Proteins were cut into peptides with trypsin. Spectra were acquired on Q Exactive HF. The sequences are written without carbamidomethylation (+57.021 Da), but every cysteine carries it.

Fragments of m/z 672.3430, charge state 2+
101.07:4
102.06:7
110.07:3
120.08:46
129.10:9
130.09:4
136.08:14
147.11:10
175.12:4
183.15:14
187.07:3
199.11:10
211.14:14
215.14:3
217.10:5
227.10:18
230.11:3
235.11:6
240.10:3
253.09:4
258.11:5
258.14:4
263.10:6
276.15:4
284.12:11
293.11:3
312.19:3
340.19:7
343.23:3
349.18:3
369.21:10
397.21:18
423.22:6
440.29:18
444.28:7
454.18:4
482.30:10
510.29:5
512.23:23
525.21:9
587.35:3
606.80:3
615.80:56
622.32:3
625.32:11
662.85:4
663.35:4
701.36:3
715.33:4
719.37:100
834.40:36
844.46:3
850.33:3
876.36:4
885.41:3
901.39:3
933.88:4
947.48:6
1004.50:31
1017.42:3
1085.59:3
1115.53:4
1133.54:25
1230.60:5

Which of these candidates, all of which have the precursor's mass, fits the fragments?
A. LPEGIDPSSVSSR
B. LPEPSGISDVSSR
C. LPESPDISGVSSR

Answer: A
The number of matched b and y ions is 15 for A, 8 for B and 8 for C.

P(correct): 0.99
Annotation: 102.06 [immonium E], 175.12 [y1], 183.15 [a2], 187.07 [internal EG], 199.11 [internal PE-CO], 211.14 [b2], 227.10 [internal PE], 284.12 [internal PEG], 312.19 [a3], 340.19 [b3], 349.18 [y3], 369.21 [a4], 397.21 [b4], 482.30 [a5], 510.29 [b5], 512.23 [internal PEGID], 606.80 [y12-H2O 2+], 615.80 [y12 2+], 622.32 [y6], 625.32 [b6], 701.36 [y7-H2O], 719.37 [y7], 834.40 [y8], 947.48 [y9], 1004.50 [y10], 1115.53 [y11-H2O], 1133.54 [y11], 1230.60 [y12]